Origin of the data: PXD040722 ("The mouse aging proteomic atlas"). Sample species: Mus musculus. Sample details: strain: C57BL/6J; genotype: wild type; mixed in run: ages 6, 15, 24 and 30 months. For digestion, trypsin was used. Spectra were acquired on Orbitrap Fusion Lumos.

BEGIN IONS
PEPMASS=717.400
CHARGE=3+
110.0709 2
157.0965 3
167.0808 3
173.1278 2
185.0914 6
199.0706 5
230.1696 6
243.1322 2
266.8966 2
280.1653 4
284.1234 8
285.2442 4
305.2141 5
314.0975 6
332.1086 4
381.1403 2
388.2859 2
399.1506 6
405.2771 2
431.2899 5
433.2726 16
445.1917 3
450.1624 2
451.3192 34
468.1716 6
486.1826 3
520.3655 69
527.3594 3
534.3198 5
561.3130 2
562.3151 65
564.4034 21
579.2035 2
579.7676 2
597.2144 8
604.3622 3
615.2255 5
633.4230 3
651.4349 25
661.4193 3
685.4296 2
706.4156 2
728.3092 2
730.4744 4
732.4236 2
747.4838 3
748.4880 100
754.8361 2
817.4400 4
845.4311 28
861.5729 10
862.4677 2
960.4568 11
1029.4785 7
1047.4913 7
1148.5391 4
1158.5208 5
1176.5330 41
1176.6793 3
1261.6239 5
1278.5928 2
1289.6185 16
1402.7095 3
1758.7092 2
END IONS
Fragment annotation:
157.10	int. PS-CO
167.08	int. PS-H2O
185.09	int. PS
243.13	int. EI
284.12	int. EPG
305.21	whole tag
314.10	int. EN[+0.9840]S-H2O
332.11	int. EN[+0.9840]S
399.15	int. PGEN[+0.9840]
405.28	a1
431.29	y5^2
433.27	b1
445.19	int. N[+0.9840]SEI
451.32	y1
486.18	int. PGEN[+0.9840]S
534.32	a2
562.32	b2
564.40	y2
615.23	int. PGEN[+0.9840]SE
633.42	y3-H2O
651.43	y3
730.47	y4-H2O
748.49	y4
817.44	a5
845.43	b5
861.57	y5
960.46	b6
1029.48	b7-H2O
1047.49	b7
1148.54	a8
1158.52	b8-H2O
1176.53	b8
1261.62	a9
1289.62	b9
1402.71	b10
Peptide: [+304.2071]-QEPGEN[+0.9840]SEILPSLK[+304.2071] (prob. 99%)
Mods: a TMTpro tag on the N-terminus, deamidation on N6 and a TMTpro tag on K14
Bond coverage: 11 of 13
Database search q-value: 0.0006
Source protein: Glutathione peroxidase 3 (Gpx3, P46412)
Position in protein: 107-120
Species: Mus musculus
Observed mass: 2149.178 Da
Residues whose order the peaks leave open: P3-E5